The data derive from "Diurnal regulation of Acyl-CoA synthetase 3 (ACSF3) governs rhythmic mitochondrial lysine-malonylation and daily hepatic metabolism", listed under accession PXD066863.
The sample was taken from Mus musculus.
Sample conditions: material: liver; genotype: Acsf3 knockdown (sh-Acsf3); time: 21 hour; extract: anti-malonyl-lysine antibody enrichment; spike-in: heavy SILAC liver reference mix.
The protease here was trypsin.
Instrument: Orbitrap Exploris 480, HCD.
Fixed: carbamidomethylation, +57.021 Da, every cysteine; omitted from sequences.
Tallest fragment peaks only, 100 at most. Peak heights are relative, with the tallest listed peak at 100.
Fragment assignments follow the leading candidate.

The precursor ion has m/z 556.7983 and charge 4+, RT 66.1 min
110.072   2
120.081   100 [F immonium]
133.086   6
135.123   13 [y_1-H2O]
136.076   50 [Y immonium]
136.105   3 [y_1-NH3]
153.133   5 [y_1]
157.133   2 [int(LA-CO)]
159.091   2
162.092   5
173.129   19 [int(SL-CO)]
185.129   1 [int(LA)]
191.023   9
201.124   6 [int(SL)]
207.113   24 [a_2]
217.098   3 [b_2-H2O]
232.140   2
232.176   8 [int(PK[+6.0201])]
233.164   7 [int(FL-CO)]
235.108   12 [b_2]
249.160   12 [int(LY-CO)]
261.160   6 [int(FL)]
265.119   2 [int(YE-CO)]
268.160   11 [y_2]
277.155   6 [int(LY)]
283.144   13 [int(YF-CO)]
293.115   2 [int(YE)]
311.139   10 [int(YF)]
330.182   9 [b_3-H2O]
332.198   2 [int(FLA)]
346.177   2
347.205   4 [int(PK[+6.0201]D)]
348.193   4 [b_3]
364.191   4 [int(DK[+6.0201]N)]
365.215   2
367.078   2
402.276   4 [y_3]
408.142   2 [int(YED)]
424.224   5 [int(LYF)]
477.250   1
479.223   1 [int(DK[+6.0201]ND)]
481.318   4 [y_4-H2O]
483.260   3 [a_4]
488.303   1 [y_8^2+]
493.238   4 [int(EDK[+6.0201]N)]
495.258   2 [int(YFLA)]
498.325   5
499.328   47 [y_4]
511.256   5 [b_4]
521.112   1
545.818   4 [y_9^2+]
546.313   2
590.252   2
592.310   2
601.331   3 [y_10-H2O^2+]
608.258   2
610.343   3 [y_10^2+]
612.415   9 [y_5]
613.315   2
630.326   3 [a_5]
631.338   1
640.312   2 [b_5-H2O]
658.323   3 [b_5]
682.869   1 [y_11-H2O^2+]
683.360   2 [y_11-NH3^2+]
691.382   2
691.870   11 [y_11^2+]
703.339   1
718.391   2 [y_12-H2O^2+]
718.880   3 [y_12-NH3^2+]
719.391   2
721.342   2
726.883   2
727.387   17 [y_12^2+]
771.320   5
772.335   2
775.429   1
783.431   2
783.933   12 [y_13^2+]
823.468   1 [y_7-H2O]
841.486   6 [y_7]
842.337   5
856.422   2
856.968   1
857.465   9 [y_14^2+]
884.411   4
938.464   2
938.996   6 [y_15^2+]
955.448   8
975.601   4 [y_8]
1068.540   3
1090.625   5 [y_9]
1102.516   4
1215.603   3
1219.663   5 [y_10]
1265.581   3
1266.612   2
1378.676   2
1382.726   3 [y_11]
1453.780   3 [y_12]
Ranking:
1. FSLYFLAYEDK[+6.0201]NDIPK[+6.0201]DK[+6.0201]: confident, 99%
PTMs: a heavy SILAC label on K11, a heavy SILAC label on K16 and a heavy SILAC label on K18
Elemental formula: C86[13C]18H152N22O31
Theoretical neutral mass: 2223.1598 Da
Error: +1.9 ppm
Backbone bonds with an ion: 15 of 17
Taxon: Mus musculus
Measured neutral mass: 2223.164 Da
Order not fixed by the main ion series: F1-S2, N12-D13